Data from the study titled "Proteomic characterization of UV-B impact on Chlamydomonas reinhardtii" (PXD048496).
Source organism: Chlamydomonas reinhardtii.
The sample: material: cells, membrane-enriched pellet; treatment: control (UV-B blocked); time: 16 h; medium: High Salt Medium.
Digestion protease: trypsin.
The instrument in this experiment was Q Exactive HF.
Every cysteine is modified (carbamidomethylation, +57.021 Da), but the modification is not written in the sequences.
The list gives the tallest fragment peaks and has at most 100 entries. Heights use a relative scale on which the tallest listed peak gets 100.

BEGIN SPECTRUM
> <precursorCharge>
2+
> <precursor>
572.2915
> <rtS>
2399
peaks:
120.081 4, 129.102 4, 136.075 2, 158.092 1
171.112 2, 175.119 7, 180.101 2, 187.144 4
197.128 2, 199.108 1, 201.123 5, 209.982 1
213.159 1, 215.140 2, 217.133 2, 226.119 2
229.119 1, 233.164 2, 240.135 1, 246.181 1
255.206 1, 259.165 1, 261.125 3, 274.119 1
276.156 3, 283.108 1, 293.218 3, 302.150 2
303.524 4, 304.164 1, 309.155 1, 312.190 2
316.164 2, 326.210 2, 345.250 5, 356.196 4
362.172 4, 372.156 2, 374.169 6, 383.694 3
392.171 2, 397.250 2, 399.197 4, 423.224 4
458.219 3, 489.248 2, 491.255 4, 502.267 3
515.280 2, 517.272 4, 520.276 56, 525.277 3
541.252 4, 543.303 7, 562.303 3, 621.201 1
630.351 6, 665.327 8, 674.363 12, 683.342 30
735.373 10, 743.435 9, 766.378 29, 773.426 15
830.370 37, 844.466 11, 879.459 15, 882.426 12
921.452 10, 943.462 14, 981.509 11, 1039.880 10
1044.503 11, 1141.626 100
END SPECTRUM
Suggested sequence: VTIM(ox)YPFEK (99%)
Mass error: +0.2 ppm; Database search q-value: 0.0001; Source protein: NADH:ubiquinone oxidoreductase subunit 8 (CHLRE_12g496750v5, Q6V9B1); Position in protein: 101-109; Measured neutral mass: 1142.568 Da; Stretches of unproven order: E8-K9
Fragment assignments:
immonium F 120.081
y1-H2O 129.102
immonium Y 136.075
b2 201.123
y2 276.156
int. TIM(ox) 362.172
int. PFE 374.169
y3 423.224
y4-H2O 502.267
y4 520.276
y5-H2O 665.327
y5 683.342
y6-CH4SO 766.378
y6 830.370
y7-CH4SO 879.459
y7 943.462
y8 1044.503